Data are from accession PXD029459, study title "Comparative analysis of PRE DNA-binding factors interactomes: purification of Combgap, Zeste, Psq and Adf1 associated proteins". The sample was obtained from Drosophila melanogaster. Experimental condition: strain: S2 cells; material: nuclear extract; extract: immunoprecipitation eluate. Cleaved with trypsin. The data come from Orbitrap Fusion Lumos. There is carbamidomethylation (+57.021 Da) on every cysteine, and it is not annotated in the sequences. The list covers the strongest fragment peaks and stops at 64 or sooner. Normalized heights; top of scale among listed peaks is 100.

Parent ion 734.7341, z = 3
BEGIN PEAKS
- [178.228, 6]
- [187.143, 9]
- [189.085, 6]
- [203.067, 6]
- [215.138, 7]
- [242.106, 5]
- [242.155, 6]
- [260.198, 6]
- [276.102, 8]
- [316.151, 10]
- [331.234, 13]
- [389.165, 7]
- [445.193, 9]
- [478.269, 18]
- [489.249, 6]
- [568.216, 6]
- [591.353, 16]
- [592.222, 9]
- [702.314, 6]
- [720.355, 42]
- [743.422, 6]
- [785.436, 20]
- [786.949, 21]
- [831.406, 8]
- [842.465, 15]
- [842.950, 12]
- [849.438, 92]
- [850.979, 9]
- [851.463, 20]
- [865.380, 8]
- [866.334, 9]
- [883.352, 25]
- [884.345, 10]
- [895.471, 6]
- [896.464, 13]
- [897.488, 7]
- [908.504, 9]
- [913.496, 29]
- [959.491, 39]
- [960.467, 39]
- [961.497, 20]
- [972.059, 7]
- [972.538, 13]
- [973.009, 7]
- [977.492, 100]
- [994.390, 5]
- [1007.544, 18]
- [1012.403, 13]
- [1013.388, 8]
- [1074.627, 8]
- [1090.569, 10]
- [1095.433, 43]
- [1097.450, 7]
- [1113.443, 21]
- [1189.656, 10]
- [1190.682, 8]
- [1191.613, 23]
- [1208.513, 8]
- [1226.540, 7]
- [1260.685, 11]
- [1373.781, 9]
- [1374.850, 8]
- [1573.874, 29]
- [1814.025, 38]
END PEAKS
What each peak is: 260.198 y2 +LK, 1074.627 y9, 1189.656 y10 +D, 1260.685 y11 +A, 1373.781 y12 +L, 786.949 y14++ +AQ, 850.979 y15++ +Q, 1814.025 y16 +L, 1007.544 y18++ +AE, 189.085 b2 +TS, 389.165 b4 +AE, 842.465 y15-NH3++
Possible sequences: {"TSAELQAQLADLTEKLETLK": "highly likely, 90%"}
Calculated monoisotopic mass: 2201.1791 Da | Precursor mass error: +0.6 ppm | Explained intensity: 15% | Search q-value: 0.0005 | From protein: Dynactin subunit 1 (DCTN1-p150, P13496) | Location: 228-247 | Taxon: Drosophila melanogaster
Probable co-eluting peptide: SDLEM(ox)QYETLQEELM(ox)ALK, 3+, precursor 735.01. Ions: 203.067 b2, 316.151 b3, 331.234 y3, 445.193 b4, 478.269 y4, 591.353 y5, 592.222 b5, 849.438 y7, 977.492 y8, 1090.569 y9